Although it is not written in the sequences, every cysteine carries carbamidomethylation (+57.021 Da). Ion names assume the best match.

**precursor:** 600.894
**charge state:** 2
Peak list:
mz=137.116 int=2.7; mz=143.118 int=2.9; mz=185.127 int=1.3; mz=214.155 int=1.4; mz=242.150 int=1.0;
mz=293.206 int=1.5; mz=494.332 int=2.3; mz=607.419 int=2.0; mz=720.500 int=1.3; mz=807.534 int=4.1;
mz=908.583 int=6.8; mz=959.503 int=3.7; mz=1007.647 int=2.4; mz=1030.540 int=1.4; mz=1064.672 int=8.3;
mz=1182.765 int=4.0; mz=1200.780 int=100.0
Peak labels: 185.127 (y(1)); 293.206 (b(3)); 494.332 (y(4)); 607.419 (y(5)); 720.500 (y(6)); 807.534 (y(7)); 908.583 (y(8)); 1007.647 (y(9)); 1064.672 (y(10)); 1200.780 (p)
Peptide: K[Label:13C(6)15N(2)]GVTSILPVLR[Label:13C(6)15N(4)]
Assignment confidence: 99%
Molecular formula: C42[13C]12H99N9[15N]6O14
Theoretical neutral mass: 1199.7721 Da
Matched intensity: 88%
Bond coverage: 8 of 10
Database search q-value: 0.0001
Species: Homo sapiens
Measured neutral mass: 1199.773 Da
Residues the ladder does not order: P8-L10

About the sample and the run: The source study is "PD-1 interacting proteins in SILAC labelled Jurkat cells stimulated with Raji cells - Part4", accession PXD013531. Sample origin: Homo sapiens. Sample details: strain: Jurkat T cells with heavy-labelled Raji B cells; material: PD-1-OST affinity-purified complexes from cell lysate; extract: Strep-Tactin affinity purification. Digestion: trypsin. These spectra were measured on Orbitrap Fusion Lumos. Fragment m/z values are singly charged equivalents where a charge could be assigned, and as recorded otherwise.